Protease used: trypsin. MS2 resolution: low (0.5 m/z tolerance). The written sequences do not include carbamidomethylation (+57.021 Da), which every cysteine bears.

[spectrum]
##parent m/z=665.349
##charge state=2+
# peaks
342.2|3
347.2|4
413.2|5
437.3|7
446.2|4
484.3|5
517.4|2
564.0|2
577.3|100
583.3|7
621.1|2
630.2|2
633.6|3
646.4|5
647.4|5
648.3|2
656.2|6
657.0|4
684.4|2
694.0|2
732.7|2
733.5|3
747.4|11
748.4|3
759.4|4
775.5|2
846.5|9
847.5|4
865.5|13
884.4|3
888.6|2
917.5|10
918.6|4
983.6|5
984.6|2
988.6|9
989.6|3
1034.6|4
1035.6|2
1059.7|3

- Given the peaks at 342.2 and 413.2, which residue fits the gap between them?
  The residue mass of alanine (A) is 71.0, which matches the gap of 71.0.

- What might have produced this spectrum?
  #1 AGAAAAAVTEAVAEK - 99%

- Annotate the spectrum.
  347.2 is y3, 446.2 is y4, 517.4 is y5, 646.4 is y6, 747.4 is y7, 846.5 is y8, 917.5 is y9, 988.6 is y10, 1059.7 is y11, 342.2 is b5, 413.2 is b6, 484.3 is b7, 583.3 is b8, 684.4 is b9, 884.4 is b11, 983.6 is b12, 748.4 is y7 isotope, 847.5 is y8 isotope, 918.6 is y9 isotope, 984.6 is b12 isotope, 989.6 is y10 isotope

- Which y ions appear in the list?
  y3, y4, y5, y6, y7, y8, y9, y10 and y11.